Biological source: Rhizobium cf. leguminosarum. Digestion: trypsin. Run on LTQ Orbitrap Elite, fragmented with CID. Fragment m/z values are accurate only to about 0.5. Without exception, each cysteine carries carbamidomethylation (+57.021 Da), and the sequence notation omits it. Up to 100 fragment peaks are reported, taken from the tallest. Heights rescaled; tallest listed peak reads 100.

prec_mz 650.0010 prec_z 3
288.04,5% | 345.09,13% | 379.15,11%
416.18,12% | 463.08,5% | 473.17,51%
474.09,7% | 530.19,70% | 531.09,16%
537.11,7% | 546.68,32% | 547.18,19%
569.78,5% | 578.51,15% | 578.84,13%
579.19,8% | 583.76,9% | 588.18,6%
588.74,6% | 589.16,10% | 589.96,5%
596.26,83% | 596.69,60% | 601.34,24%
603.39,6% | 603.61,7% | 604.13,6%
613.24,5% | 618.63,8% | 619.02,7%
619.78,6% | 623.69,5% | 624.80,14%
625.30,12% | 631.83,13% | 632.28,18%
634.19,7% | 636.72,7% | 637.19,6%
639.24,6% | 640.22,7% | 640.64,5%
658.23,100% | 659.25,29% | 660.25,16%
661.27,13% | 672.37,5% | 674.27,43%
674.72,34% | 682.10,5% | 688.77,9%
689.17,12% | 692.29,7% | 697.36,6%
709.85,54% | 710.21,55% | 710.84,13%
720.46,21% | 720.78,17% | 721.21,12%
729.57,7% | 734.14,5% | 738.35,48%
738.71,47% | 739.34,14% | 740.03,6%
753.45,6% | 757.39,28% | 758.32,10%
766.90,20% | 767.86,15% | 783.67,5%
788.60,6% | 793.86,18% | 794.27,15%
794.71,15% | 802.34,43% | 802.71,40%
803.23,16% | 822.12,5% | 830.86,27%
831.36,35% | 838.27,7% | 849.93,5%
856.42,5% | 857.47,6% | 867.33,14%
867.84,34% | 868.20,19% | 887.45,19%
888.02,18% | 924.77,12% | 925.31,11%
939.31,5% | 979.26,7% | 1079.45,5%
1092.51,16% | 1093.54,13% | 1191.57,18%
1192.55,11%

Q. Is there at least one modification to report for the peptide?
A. Modifications to report: none.

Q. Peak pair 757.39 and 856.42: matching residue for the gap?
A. With a residue mass of 99.07, valine (V) matches the gap of 99.03.

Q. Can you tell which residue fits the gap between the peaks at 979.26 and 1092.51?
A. Here the gap is 113.25, a match for leucine or isoleucine (L/I) with its residue mass of 113.08.

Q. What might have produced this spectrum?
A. YVDHSYDVIVVGAGGAGLR 99%

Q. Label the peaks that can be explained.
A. 288.04: y2 | 345.09: y3 | 379.15: y9++ | 416.18: y4 | 473.17: y5 | 474.09: y5 13C | 530.19: y6 | 531.09: y6 13C | 546.68: b9++ | 596.26: b10++ | 601.34: y7 | 640.22: y8-H2O | 658.23: y8 | 659.25: y8 13C | 674.72: b12++ | 710.21: b13++ | 738.35: b14++ | 757.39: y9 | 758.32: y9 13C | 766.90: b15++ | 802.34: b16++ | 831.36: b17++ | 856.42: y10 | 887.45: b18++ | 979.26: b8 | 1092.51: b9 | 1093.54: b9 13C | 1191.57: b10 | 1192.55: b10 13C

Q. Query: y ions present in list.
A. y2, y3, y4, y5, y6, y7, y8, y9 and y10.

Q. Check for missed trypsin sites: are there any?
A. Zero missed sites.

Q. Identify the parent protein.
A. Succinate dehydrogenase flavoprotein subunit (A4U53_12345, A0A179C0Y6, Rhizobium leguminosarum), residues 15 to 33 (shared; other genes: 19).

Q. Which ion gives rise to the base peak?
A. m/z 658.23: y8, the last 8 residues (GAGGAGLR), charge 1+.